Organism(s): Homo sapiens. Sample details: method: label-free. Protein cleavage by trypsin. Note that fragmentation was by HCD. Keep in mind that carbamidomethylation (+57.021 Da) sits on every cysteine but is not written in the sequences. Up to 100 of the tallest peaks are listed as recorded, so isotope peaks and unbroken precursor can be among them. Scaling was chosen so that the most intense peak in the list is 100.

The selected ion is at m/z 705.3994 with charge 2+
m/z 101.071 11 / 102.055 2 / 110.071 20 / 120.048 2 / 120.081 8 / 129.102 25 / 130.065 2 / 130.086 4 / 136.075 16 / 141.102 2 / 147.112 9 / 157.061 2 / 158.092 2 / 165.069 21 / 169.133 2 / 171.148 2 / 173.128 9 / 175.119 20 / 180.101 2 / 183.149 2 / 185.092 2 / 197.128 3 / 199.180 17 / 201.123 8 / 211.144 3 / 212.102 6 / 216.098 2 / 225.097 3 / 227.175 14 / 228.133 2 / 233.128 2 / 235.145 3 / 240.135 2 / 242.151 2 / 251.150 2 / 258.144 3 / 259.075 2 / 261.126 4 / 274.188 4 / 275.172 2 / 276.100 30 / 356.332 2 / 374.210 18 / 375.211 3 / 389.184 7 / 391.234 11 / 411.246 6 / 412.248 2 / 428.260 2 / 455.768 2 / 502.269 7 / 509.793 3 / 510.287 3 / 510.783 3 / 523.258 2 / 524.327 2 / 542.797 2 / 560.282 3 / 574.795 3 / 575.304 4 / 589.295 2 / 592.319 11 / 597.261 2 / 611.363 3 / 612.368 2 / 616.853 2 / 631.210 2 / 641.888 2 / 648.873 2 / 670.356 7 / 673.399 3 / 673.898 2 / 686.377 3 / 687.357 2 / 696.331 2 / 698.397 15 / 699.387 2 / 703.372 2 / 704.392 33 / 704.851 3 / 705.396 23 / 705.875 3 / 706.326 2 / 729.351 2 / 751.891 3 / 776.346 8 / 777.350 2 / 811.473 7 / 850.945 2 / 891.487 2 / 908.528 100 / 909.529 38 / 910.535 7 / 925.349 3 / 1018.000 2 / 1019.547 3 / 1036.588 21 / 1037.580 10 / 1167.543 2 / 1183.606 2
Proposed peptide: LLM(ox)QPLSSIHVR (99%)
PTMs: oxidation on M3
Mass error: -1.3 ppm
Explained intensity: 62%
From protein: Telomere-associated protein RIF1 (RIF1, Q5UIP0)
Residues: 319-330
Taxon: Homo sapiens
Precursor neutral mass: 1408.784 Da
Stretches of unproven order: none
Explained peaks: 175.119 -> y1 | 274.188 -> y2 | 411.246 -> y3 | 524.327 -> y4 | 611.363 -> y5 | 698.397 -> y6 | 811.473 -> y7 | 908.528 -> y8 | 1036.588 -> y9 | 1183.606 -> y10 | 592.319 -> y10^2 | 227.175 -> b2 | 374.210 -> b3 | 502.269 -> b4 | 158.092 -> y1-NH3 | 1019.547 -> y9-NH3 | 509.793 -> y9-H2O^2 | 510.287 -> y9-NH3^2 | 199.180 -> a2 | 673.399 -> p-CH4SO^2 | 705.396 -> p^2 | 173.128 -> int. LS-CO | 183.149 -> int. PL-CO | 201.123 -> int. LS | 211.144 -> int. PL | 251.150 -> int. IH | 261.126 -> int. LM(ox) | 276.100 -> int. M(ox)Q | 389.184 -> int. LM(ox)Q | 101.071 -> immonium Q | 110.071 -> immonium H | 375.211 -> b3 M+1 | 412.248 -> y3 M+1 | 510.783 -> y9-NH3^2 M+1 | 612.368 -> y5 M+1 | 673.898 -> p-CH4SO^2 M+1 | 909.529 -> y8 M+1 | 910.535 -> y8 M+2